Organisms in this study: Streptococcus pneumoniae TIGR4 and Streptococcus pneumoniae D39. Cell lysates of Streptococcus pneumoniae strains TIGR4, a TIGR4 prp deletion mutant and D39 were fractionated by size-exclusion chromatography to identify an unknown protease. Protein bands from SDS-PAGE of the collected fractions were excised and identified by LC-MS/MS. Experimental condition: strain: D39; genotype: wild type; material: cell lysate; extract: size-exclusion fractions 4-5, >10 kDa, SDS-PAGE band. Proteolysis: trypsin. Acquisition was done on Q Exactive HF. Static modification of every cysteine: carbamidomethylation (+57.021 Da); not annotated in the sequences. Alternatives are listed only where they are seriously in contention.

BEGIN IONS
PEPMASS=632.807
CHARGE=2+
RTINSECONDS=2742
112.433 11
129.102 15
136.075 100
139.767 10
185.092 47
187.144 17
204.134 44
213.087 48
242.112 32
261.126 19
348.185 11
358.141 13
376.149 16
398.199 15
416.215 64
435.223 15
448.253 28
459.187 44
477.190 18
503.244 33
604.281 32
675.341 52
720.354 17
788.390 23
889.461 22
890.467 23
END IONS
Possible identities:
1. DPYTIATSPDGK (99%)
Chemical formula: C55H85N13O21
Theoretical neutral mass: 1263.5983 Da
Explained intensity: 63%
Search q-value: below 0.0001
Precursor neutral mass: 1263.599 Da
Order not shown by the fragments: D1-P2, T4-T7, P9-D10, G11-K12
Peak assignments:
- 129.102: y1-H2O
- 136.075: imm Y
- 185.092: a2
- 204.134: y2
- 213.087: b2
- 358.141: b3-H2O
- 376.149: b3
- 398.199: y4-H2O
- 416.215: y4
- 459.187: b4-H2O
- 503.244: y5
- 889.461: y9
- 890.467: y9 isotope